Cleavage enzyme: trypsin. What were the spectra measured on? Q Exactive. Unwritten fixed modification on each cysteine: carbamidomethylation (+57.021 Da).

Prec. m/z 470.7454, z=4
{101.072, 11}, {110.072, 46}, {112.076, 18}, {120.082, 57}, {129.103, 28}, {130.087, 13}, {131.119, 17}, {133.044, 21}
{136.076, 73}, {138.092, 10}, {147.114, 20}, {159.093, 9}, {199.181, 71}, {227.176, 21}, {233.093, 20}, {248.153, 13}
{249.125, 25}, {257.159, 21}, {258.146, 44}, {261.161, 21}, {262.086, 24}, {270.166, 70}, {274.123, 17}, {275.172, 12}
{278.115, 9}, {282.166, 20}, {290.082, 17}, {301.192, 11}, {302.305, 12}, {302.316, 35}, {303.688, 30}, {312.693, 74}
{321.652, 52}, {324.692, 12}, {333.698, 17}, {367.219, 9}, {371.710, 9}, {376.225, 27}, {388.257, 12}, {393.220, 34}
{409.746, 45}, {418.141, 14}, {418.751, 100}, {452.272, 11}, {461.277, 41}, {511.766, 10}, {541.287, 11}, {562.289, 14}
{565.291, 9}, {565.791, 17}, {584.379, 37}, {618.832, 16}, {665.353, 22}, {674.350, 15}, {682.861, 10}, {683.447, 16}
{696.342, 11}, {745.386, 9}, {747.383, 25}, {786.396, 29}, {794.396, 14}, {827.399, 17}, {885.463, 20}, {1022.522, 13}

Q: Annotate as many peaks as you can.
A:
mz,ion
147.114,y1
275.172,y2
138.092,y2^2+
388.257,y3
786.396,y6
885.463,y7
1022.522,y8
511.766,y8^2+
562.289,y9^2+
618.832,y10^2+
682.861,y11^2+
747.383,y12^2+
827.399,y13^2+
227.176,b2
129.103,y1-H2O
130.087,y1-NH3
258.146,y2-NH3
674.350,y11-NH3^2+
794.396,b13-H2O^2+
199.181,a2
418.141,int CEQ
101.072,imm. Q
110.072,imm. H
133.044,imm. C(cam)

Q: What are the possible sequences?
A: ILCEQITHVTCHLQK (secure)